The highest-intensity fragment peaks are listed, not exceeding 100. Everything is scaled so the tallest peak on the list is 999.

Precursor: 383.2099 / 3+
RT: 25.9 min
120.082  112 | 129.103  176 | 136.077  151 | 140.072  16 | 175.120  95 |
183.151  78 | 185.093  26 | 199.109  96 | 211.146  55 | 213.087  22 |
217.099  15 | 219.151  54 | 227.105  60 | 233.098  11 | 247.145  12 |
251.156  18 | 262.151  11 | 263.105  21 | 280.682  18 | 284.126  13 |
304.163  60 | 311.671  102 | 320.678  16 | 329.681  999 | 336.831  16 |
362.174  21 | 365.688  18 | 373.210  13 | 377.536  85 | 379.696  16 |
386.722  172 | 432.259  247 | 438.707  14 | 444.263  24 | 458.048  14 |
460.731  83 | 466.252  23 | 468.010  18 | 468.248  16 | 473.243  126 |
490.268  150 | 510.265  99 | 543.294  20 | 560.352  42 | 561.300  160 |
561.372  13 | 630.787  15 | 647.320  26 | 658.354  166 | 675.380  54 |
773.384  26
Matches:
  KVFDPEKER	0.99
Mods: none
Theoretical neutral mass: 1146.6033 Da
Precursor error: +4.0 ppm
Share of listed intensity explained: 72%
Backbone bonds with an ion: 8 of 8
From protein: Non-structural maintenance of chromosomes element 1 homolog (NSMCE1, Q8WV22)
Position in protein: 241-249
Measured neutral mass: 1146.608 Da
Assignments:
120.08	immonium F
175.12	y1
185.09	internal DP-CO
199.11	internal PE-CO
211.15	b2-NH3
213.09	internal DP
219.15	internal VF-CO
227.11	internal PE
247.15	internal VF
263.11	internal FD
304.16	y2
320.68	y5-H2O++
329.68	y5++
362.17	internal VFD
377.54	parent-NH3+++
432.26	y3
460.73	y7++
473.24	b4-NH3
490.27	b4
510.27	y8++
543.29	y4-H2O
561.30	y4
658.35	y5
773.38	y6

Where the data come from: Species of origin: Homo sapiens. Fragmentation = HCD.